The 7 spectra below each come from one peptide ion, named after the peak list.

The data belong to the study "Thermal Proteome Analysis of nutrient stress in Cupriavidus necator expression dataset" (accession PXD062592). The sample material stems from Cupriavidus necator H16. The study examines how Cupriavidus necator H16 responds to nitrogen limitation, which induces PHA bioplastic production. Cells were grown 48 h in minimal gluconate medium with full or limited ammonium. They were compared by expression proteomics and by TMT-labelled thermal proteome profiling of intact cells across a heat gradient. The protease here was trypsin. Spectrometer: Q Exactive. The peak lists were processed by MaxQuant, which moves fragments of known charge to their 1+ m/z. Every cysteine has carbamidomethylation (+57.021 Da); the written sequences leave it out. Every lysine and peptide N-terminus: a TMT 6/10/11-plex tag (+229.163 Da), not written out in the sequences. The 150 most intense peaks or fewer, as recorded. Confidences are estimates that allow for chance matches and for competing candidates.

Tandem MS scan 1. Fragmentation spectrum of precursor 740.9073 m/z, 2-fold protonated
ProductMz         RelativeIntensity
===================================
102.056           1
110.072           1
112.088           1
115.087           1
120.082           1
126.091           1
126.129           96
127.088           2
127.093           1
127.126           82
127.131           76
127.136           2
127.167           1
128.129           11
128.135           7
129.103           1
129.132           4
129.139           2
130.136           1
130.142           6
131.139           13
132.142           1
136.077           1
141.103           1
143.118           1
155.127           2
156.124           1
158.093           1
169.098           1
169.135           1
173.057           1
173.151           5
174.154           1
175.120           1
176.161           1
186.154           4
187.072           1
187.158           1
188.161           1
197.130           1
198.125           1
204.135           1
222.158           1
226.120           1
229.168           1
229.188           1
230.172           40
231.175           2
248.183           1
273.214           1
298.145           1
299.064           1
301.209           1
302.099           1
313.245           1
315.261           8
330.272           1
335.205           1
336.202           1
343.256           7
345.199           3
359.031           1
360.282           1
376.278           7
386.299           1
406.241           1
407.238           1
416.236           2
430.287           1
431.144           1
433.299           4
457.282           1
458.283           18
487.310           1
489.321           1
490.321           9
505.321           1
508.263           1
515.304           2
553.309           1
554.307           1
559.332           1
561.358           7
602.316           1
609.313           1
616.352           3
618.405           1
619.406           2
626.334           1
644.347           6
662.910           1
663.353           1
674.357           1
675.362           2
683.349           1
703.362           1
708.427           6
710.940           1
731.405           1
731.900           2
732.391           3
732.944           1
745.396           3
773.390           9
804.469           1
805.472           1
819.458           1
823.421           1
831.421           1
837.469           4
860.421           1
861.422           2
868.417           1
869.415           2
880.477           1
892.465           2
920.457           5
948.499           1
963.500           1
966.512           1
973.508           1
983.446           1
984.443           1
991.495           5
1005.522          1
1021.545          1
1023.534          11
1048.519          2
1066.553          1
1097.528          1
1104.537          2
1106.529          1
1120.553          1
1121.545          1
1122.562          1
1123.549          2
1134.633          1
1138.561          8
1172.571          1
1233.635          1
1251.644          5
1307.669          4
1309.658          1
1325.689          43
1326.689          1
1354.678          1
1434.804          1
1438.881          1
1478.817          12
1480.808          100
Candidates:
* IDGEEFAGGK (prob. 0.99)
Formula: C60[13C]8H107N13[15N]2O21
Calculated mass: 1479.7975 Da
Intensity explained: 81%
Bond coverage: 9 of 9
Peak assignments: 102.056 [immonium E]; 120.082 [immonium F]; 126.129 [tag reporter]; 127.126 [tag reporter]; 127.131 [tag reporter]; 127.136 [tag reporter]; 128.129 [tag reporter]; 128.135 [tag reporter]; 129.132 [tag reporter]; 129.139 [tag reporter]; 130.136 [tag reporter]; 130.142 [tag reporter]; 131.139 [tag reporter]; 132.142 [tag reporter 13C]; 230.172 [tag ion]; 231.175 [tag ion 13C]; 302.099 [internal DGE]; 315.261 [a1]; 343.256 [b1]; 376.278 [y1]; 430.287 [a2]; 431.144 [internal DGEE]; 433.299 [y2]; 458.283 [b2]; 487.310 [a3]; 490.321 [y3]; 515.304 [b3]; 561.358 [y4]; 616.352 [a4]; 626.334 [b4-H2O]; 644.347 [b4]; 708.427 [y5]; 731.900 [parent-H2O(2+)]; 732.391 [parent-NH3(2+)]; 745.396 [a5]; 773.390 [b5]; 819.458 [y6-H2O]; 837.469 [y6]; 892.465 [a6]; 920.457 [b6]; 948.499 [y7-H2O]; 963.500 [a7]; 966.512 [y7]; 991.495 [b7]; 1005.522 [y8-H2O]; 1023.534 [y8]; 1048.519 [b8]; 1120.553 [y9-H2O]; 1121.545 [y9-NH3]; 1138.561 [y9]; 1480.808 [parent]

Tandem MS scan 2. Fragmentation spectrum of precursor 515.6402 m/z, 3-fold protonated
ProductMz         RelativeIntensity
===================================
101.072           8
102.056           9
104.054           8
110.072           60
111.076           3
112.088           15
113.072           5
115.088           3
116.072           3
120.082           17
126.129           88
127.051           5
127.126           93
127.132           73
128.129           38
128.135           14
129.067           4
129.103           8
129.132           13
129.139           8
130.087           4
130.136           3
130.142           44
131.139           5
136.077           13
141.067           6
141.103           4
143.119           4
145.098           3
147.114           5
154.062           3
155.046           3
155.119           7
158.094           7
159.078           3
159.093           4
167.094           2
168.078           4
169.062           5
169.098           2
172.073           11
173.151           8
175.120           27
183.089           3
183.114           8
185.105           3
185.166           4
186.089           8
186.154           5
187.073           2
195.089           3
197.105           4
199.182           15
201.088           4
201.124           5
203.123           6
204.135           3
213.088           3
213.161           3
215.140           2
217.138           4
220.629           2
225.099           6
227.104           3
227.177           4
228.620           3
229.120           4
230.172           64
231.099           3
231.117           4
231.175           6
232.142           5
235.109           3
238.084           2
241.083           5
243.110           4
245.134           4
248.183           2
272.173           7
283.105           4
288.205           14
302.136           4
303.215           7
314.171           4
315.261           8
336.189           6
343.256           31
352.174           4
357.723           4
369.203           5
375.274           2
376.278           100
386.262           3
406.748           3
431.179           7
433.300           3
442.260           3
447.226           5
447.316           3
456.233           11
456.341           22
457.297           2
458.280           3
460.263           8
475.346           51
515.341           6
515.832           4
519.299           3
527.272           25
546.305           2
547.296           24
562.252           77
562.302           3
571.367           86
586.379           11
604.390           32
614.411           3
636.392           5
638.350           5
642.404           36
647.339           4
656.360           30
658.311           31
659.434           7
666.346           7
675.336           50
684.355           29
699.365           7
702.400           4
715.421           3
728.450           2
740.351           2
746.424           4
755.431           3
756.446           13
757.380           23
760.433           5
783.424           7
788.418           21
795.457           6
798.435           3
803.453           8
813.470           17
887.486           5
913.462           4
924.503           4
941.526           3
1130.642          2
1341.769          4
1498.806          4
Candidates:
* LLDANGQEVK (prob. 0.99)
Formula: C62[13C]8H119N15[15N]2O21
Calculated mass: 1543.8976 Da
Intensity explained: 50%
Bond coverage: 9 of 9
Peak assignments: 101.072 [immonium Q]; 102.056 [immonium E]; 126.129 [tag reporter]; 127.126 [tag reporter]; 127.132 [tag reporter]; 128.129 [tag reporter]; 128.135 [tag reporter]; 129.132 [tag reporter]; 129.139 [tag reporter]; 130.136 [tag reporter]; 130.142 [tag reporter]; 131.139 [tag reporter]; 230.172 [tag ion]; 231.175 [tag ion 13C]; 243.110 [internal ANG]; 315.261 [a1]; 343.256 [b1]; 357.723 [y4-H2O(2+)]; 376.278 [y1]; 456.341 [b2]; 475.346 [y2]; 571.367 [b3]; 586.379 [y3-H2O]; 604.390 [y3]; 614.411 [a4]; 642.404 [b4]; 715.421 [y4-NH3]; 728.450 [a5]; 756.446 [b5]; 795.457 [b6-H2O]; 813.470 [b6]; 924.503 [b7-NH3]; 941.526 [b7]

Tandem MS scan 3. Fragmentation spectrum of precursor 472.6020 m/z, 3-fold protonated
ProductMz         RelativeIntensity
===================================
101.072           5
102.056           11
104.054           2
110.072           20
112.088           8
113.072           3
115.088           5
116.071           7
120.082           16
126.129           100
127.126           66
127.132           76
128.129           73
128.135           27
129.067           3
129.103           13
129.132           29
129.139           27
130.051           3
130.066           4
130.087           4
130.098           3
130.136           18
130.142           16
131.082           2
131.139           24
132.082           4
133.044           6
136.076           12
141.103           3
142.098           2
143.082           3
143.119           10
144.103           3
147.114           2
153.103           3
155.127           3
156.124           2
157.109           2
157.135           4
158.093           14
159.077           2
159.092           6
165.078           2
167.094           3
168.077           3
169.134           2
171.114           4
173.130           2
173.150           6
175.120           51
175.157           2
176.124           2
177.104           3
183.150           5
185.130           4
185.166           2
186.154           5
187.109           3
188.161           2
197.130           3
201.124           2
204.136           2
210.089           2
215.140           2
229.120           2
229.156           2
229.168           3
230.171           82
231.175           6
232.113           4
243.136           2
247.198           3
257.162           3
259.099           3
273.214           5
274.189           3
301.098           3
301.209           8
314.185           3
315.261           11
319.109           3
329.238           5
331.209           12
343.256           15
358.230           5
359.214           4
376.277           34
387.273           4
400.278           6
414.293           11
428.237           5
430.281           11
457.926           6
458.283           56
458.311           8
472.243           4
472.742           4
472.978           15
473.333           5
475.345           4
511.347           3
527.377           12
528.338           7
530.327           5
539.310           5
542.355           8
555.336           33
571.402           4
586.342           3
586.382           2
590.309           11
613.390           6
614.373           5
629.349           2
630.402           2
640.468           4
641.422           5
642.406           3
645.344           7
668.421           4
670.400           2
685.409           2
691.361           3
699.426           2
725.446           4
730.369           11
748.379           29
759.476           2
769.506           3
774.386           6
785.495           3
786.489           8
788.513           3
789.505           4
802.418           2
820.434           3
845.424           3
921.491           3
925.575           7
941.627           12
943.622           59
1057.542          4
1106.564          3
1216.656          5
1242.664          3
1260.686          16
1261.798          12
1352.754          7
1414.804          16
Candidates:
* IDPIGTCVGVR (prob. 0.99)
Formula: C58[13C]4H107N16[15N]O18S
Calculated mass: 1414.7805 Da
Intensity explained: 57%
Bond coverage: 10 of 10
Peak assignments: 112.088 [immonium R-NH3]; 126.129 [tag reporter]; 127.126 [tag reporter]; 127.132 [tag reporter]; 128.129 [tag reporter]; 128.135 [tag reporter]; 129.132 [tag reporter]; 129.139 [tag reporter]; 130.136 [tag reporter]; 130.142 [tag reporter]; 131.139 [tag reporter]; 133.044 [immonium C(cam)]; 157.109 [y1-H2O]; 158.093 [y1-NH3]; 175.120 [y1]; 176.124 [y1 13C]; 230.171 [tag ion]; 231.175 [tag ion 13C]; 257.162 [y2-NH3]; 274.189 [y2]; 301.098 [internal GTC-H2O]; 314.185 [y3-NH3]; 315.261 [a1]; 319.109 [internal GTC]; 331.209 [y3]; 343.256 [b1]; 430.281 [y4]; 458.283 [b2]; 555.336 [b3]; 590.309 [y5]; 668.421 [b4]; 691.361 [y6]; 725.446 [b5]; 730.369 [y7-H2O]; 748.379 [y7]

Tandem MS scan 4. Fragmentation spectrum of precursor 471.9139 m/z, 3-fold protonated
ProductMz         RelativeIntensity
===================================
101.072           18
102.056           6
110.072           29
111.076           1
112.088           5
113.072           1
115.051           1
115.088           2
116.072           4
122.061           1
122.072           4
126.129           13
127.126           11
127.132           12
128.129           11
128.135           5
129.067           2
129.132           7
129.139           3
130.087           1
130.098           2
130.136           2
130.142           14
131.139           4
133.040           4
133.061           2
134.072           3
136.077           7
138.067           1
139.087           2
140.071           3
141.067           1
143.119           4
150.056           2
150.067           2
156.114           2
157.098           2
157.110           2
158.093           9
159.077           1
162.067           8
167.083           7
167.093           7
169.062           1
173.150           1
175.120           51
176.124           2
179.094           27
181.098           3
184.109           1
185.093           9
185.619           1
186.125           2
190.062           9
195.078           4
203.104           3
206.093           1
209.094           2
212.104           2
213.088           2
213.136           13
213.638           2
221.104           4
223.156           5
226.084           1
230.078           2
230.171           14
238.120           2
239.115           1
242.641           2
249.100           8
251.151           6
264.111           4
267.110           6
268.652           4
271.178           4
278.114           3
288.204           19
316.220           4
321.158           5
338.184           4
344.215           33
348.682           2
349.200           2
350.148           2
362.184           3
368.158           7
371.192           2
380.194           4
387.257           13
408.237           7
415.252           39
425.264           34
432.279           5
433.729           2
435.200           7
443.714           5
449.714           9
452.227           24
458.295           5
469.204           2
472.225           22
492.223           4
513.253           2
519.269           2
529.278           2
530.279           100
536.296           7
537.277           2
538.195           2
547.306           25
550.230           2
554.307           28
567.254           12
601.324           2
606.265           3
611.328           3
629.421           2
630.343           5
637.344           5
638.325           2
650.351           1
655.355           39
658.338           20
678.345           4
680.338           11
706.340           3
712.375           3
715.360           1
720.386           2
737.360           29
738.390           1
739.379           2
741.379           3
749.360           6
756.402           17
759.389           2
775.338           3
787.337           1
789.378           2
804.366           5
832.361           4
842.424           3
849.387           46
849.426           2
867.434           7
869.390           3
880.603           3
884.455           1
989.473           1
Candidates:
* NADQTTEHLR (prob. 0.99)
Formula: C55[13C]4H97N18[15N]O21
Calculated mass: 1412.7211 Da
Intensity explained: 62%
Bond coverage: 9 of 9
Peak assignments: 101.072 [immonium Q]; 102.056 [immonium E]; 110.072 [immonium H]; 111.076 [immonium H 13C]; 112.088 [immonium R-NH3]; 126.129 [tag reporter]; 127.126 [tag reporter]; 127.132 [tag reporter]; 128.129 [tag reporter]; 128.135 [tag reporter]; 129.132 [tag reporter]; 129.139 [tag reporter]; 130.136 [tag reporter]; 130.142 [tag reporter]; 131.139 [tag reporter]; 157.110 [y1-H2O]; 158.093 [y1-NH3]; 175.120 [y1]; 176.124 [y1 13C]; 185.093 [internal TT-H2O]; 203.104 [internal TT]; 213.136 [y3(2+)]; 213.638 [y3(2+) 13C]; 223.156 [internal HL-CO]; 230.171 [tag ion]; 239.115 [internal EH-CO]; 249.100 [internal EH-H2O]; 251.151 [internal HL]; 267.110 [internal EH]; 268.652 [y4-H2O(2+)]; 271.178 [y2-NH3]; 288.204 [y2]; 316.220 [a1]; 344.215 [b1]; 350.148 [internal TEH-H2O]; 362.184 [internal EHL-H2O]; 368.158 [internal TEH]; 380.194 [internal EHL]; 387.257 [a2]; 408.237 [y3-NH3]; 415.252 [b2]; 425.264 [y3]; 433.729 [y7-H2O(2+)]; 469.204 [internal TTEH]; 513.253 [b3-NH3]; 530.279 [b3]; 536.296 [y4-H2O]; 537.277 [y4-NH3]; 554.307 [y4]; 630.343 [a4]; 637.344 [y5-H2O]; 638.325 [y5-NH3]; 655.355 [y5]; 658.338 [b4]; 738.390 [y6-H2O]; 739.379 [y6-NH3]; 741.379 [b5-H2O]; 756.402 [y6]; 759.389 [b5]; 842.424 [b6-H2O]; 867.434 [y7-NH3]; 884.455 [y7]; 989.473 [b7]

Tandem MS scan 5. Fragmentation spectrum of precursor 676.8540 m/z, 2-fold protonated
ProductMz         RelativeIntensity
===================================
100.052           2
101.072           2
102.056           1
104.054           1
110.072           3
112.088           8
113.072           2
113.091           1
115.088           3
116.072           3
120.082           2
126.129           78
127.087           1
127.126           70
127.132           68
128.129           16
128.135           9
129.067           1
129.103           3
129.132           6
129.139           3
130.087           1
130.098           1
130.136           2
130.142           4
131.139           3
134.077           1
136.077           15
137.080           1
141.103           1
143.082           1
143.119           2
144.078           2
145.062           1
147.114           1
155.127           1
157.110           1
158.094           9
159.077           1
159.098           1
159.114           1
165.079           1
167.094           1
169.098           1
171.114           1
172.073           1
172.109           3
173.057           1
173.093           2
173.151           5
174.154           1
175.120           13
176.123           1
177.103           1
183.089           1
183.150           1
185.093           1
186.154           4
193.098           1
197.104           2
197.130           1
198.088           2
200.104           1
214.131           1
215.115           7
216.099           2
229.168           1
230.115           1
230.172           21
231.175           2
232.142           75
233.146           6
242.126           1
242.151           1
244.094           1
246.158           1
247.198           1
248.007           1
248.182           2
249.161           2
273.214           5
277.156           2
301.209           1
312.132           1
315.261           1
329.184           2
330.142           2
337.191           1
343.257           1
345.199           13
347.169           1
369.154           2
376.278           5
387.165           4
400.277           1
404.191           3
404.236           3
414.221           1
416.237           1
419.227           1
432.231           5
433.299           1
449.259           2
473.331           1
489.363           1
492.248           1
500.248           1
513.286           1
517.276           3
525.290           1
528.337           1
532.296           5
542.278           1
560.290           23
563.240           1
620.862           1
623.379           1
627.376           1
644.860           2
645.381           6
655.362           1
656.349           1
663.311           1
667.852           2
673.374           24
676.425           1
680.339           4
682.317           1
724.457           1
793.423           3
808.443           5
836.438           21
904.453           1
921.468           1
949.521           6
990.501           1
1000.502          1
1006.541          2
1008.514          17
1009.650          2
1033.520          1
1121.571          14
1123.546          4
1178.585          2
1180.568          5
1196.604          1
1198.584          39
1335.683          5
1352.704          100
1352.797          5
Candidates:
* DSQLYIGDGR (prob. 0.99)
Formula: C55[13C]4H94N15[15N]O20
Calculated mass: 1351.6935 Da
Intensity explained: 82%
Bond coverage: 9 of 9
Peak assignments: 101.072 [immonium Q]; 112.088 [immonium R-NH3]; 113.091 [immonium R-NH3 13C]; 126.129 [tag reporter]; 127.126 [tag reporter]; 127.132 [tag reporter]; 128.129 [tag reporter]; 128.135 [tag reporter]; 129.132 [tag reporter]; 129.139 [tag reporter]; 130.136 [tag reporter]; 130.142 [tag reporter]; 131.139 [tag reporter]; 136.077 [immonium Y]; 137.080 [immonium Y 13C]; 143.119 [internal IG-CO]; 145.062 [internal GD-CO]; 157.110 [y1-H2O]; 158.094 [y1-NH3]; 159.098 [y1-NH3 13C]; 171.114 [internal IG]; 173.057 [internal GD]; 175.120 [y1]; 176.123 [y1 13C]; 198.088 [internal SQ-H2O]; 214.131 [y2-H2O]; 215.115 [y2-NH3]; 216.099 [internal SQ]; 230.172 [tag ion]; 231.175 [tag ion 13C]; 232.142 [y2]; 233.146 [y2 13C]; 242.151 [internal QL]; 249.161 [internal LY-CO]; 277.156 [internal LY]; 329.184 [internal SQL]; 330.142 [y3-NH3]; 345.199 [b1]; 347.169 [y3]; 387.165 [y4-NH3]; 404.191 [y4]; 404.236 [a2]; 414.221 [b2-H2O]; 432.231 [b2]; 492.248 [internal SQLY]; 500.248 [y5-NH3]; 517.276 [y5]; 532.296 [a3]; 542.278 [b3-H2O]; 560.290 [b3]; 645.381 [a4]; 655.362 [b4-H2O]; 656.349 [b4-NH3]; 663.311 [y6-NH3]; 667.852 [parent-H2O(2+)]; 673.374 [b4]; 680.339 [y6]; 793.423 [y7]; 808.443 [a5]; 836.438 [b5]; 904.453 [y8-NH3]; 949.521 [b6]; 990.501 [y9-H2O]; 1006.541 [b7]; 1008.514 [y9]; 1121.571 [b8]; 1178.585 [b9]; 1352.704 [parent]

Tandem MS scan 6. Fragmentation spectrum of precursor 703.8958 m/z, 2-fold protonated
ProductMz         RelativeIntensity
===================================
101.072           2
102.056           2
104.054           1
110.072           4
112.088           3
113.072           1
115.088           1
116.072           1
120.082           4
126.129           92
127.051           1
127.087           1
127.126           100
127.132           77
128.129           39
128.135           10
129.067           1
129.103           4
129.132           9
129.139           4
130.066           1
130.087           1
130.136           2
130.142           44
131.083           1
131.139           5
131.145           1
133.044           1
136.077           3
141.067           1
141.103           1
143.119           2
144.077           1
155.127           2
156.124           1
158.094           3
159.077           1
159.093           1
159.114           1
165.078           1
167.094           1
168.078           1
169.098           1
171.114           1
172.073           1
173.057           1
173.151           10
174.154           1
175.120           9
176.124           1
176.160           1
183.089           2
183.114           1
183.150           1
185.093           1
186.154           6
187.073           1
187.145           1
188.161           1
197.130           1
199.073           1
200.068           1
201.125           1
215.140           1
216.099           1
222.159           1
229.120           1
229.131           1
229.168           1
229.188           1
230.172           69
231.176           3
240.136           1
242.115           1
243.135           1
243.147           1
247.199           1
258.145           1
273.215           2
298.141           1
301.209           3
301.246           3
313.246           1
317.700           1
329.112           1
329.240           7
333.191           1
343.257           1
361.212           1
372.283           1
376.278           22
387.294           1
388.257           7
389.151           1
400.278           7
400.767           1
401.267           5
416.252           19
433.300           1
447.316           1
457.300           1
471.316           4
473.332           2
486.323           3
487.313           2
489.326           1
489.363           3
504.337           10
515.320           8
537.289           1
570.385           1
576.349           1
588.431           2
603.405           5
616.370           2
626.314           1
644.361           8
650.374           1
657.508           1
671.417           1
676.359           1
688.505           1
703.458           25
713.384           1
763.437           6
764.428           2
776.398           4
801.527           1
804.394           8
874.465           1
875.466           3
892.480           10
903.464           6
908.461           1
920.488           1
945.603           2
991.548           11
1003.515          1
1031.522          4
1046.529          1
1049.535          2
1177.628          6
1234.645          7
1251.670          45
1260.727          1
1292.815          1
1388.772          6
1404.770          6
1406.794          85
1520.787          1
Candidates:
* WVECVQK (prob. 0.99)
Formula: C58[13C]8H105N13[15N]2O16S
Calculated mass: 1405.7794 Da
Intensity explained: 72%
Bond coverage: 6 of 6
Peak assignments: 101.072 [immonium Q]; 102.056 [immonium E]; 126.129 [tag reporter]; 127.126 [tag reporter]; 127.132 [tag reporter]; 128.129 [tag reporter]; 128.135 [tag reporter]; 129.132 [tag reporter]; 129.139 [tag reporter]; 130.136 [tag reporter]; 130.142 [tag reporter]; 131.139 [tag reporter]; 131.145 [tag reporter]; 133.044 [immonium C(cam)]; 159.093 [immonium W]; 230.172 [tag ion]; 231.176 [tag ion 13C]; 376.278 [y1]; 388.257 [a1]; 389.151 [internal VEC]; 416.252 [b1]; 486.323 [y2-H2O]; 487.313 [y2-NH3]; 504.337 [y2]; 515.320 [b2]; 603.405 [y3]; 616.370 [a3]; 644.361 [b3]; 763.437 [y4]; 776.398 [a4]; 804.394 [b4]; 874.465 [y5-H2O]; 875.466 [a5]; 892.480 [y5]; 903.464 [b5]; 991.548 [y6]; 1031.522 [b6]; 1406.794 [parent]

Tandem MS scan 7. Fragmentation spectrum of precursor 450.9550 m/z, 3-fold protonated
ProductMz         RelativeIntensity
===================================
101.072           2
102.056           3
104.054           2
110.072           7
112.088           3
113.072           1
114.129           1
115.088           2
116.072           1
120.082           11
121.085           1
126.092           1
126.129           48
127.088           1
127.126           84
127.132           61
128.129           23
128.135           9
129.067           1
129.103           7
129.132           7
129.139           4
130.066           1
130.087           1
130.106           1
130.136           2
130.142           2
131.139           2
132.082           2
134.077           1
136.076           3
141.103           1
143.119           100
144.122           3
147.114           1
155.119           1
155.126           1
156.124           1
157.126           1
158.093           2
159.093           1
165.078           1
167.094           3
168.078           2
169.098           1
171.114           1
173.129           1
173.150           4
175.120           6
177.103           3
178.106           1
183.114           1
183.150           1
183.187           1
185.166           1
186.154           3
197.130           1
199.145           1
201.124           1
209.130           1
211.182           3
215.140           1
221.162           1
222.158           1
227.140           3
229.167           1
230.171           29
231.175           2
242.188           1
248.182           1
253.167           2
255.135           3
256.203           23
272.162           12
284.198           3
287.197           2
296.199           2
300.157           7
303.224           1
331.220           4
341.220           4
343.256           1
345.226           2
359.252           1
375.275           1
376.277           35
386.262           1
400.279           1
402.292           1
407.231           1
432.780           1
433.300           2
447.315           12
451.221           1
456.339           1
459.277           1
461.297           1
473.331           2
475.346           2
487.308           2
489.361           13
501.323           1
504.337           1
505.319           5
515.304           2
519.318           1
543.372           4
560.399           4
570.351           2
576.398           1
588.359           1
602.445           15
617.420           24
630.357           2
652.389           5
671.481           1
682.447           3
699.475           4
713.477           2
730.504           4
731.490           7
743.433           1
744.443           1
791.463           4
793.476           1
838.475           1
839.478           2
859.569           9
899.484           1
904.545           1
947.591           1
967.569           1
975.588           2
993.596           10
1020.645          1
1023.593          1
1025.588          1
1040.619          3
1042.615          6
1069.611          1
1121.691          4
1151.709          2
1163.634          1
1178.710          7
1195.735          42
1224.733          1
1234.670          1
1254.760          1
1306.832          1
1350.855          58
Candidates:
* TVIRFEK (prob. 0.90)
Formula: C57[13C]8H109N13[15N]2O15
Calculated mass: 1349.8437 Da
Intensity explained: 49%
Bond coverage: 6 of 6
Peak assignments: 102.056 [immonium E]; 112.088 [immonium R-NH3]; 120.082 [immonium F]; 121.085 [immonium F 13C]; 126.129 [tag reporter]; 127.126 [tag reporter]; 127.132 [tag reporter]; 128.129 [tag reporter]; 128.135 [tag reporter]; 129.132 [tag reporter]; 129.139 [tag reporter]; 130.136 [tag reporter]; 130.142 [tag reporter]; 131.139 [tag reporter]; 230.171 [tag ion]; 231.175 [tag ion 13C]; 253.167 [y2(2+)]; 303.224 [a1]; 331.220 [b1]; 359.252 [y1-NH3]; 376.277 [y1]; 402.292 [a2]; 461.297 [y5(2+)]; 487.308 [y2-H2O]; 505.319 [y2]; 543.372 [b3]; 652.389 [y3]; 671.481 [a4]; 682.447 [b4-NH3]; 699.475 [b4]; 791.463 [y4-NH3]; 904.545 [y5-NH3]; 947.591 [a6]; 975.588 [b6]; 1020.645 [y6]; 1350.855 [parent]